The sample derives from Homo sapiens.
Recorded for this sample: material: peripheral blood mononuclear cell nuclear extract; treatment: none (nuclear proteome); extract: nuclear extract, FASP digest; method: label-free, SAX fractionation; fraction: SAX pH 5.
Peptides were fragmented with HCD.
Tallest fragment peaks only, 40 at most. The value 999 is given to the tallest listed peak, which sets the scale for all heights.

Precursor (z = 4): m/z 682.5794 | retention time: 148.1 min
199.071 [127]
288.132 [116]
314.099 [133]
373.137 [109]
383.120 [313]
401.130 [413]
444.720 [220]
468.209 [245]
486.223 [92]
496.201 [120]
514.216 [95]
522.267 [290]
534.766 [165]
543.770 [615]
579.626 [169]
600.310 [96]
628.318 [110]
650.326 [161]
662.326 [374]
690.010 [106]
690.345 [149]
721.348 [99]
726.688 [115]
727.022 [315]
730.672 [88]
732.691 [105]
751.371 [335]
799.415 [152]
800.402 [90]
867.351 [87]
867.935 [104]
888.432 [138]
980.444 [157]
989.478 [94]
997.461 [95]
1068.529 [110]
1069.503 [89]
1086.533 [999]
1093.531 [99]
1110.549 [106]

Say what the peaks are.
y4 522.267 | y5 650.326 | y6 751.371 | y7 888.432 | y7++ 444.720 | y8 989.478 | y9 1086.533 | y9++ 543.770 | y10++ 600.310 | y14++ 799.415 | y15++ 867.935 | y17+++ 690.010 | y18+++ 732.691 | y9-H2O 1068.529 | y9-NH3 1069.503 | y9-H2O++ 534.766 | b2-H2O 199.071 | b3-H2O 314.099 | b4-H2O 401.130 | b5-H2O 514.216 | b17-NH3++ 980.444 | internal PTHTQP 662.326 | y17+++ isotope 690.345

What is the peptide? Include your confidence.
- ESDSIQWFHNGNLIPTHTQPSYR [0.99]

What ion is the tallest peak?
m/z 1086.533 represents y9, namely the last 9 residues (PTHTQPSYR), charge 1+.

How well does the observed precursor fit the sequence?
The m/z calculates to 682.5782, so the error is +1.7 ppm.